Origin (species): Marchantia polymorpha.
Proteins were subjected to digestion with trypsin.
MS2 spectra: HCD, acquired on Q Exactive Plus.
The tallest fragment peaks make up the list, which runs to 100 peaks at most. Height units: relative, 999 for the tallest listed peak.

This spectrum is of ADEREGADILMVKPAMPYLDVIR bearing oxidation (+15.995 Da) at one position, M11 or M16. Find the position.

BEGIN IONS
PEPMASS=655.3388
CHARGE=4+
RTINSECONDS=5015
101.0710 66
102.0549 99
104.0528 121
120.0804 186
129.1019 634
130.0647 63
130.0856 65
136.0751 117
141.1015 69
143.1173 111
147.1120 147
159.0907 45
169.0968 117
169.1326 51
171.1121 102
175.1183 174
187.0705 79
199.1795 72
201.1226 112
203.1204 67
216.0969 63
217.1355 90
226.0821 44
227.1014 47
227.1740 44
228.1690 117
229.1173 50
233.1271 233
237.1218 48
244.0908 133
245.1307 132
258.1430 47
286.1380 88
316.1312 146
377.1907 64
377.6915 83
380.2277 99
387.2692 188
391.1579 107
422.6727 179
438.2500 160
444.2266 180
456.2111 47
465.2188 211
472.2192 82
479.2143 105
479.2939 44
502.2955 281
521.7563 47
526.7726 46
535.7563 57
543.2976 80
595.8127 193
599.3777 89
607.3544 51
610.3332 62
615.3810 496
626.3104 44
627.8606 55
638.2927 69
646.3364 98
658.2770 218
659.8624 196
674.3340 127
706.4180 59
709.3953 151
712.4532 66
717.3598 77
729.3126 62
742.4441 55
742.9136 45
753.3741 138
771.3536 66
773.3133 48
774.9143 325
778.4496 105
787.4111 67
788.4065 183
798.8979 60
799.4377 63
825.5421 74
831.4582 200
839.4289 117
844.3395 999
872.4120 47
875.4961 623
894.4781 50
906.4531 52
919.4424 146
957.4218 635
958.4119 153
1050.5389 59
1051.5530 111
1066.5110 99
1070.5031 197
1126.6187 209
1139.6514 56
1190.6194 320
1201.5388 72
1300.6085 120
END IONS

ion(s): y10 2+ at 595.8127, y11 2+ at 659.8624 and y10 at 1190.6194 | fits: M16 | does not fit: M11. The residue carrying it is M16: ADEREGADILMVKPAM(+15.99)PYLDVIR.

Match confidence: 0.99
Ion assignments:
ion	m/z
immonium E	102.0549
immonium M	104.0528
immonium Y	136.0751
internal PA-CO	141.1015
internal PA	169.0968
y1	175.1183
b2	187.0705
internal IL-CO	199.1795
internal DI-CO	201.1226
internal LM-CO	217.1355
internal IL	227.1740
internal VK	228.1690
internal DI	229.1173
internal GAD	244.0908
internal LM	245.1307
internal PAM(+15.99)	316.1312
y3	387.2692
b8 2+	422.6727
y7 2+	438.2500
internal KPAM(+15.99)	444.2266
b9 2+	479.2143
y4	502.2955
b10 2+	535.7563
y10 2+	595.8127
y5	615.3810
y11-CH4SO 2+	627.8606
b6	658.2770
y11 2+	659.8624
y12 2+	709.3953
b7	729.3126
y13-CH4SO 2+	742.9136
y13 2+	774.9143
y6	778.4496
b15 2+	798.8979
y14 2+	831.4582
b8	844.3395
b16 2+	872.4120
y7	875.4961
b9	957.4218
b10	1070.5031
y10-CH4SO	1126.6187
y10	1190.6194
b11	1201.5388
b12	1300.6085
Looks chimeric with: AVDAQLLPLIEK, 2+, precursor 655.39. Ions: y1 147.1120, b2 171.1121, b3 286.1380, y5 599.3777, y6 712.4532, y7 825.5421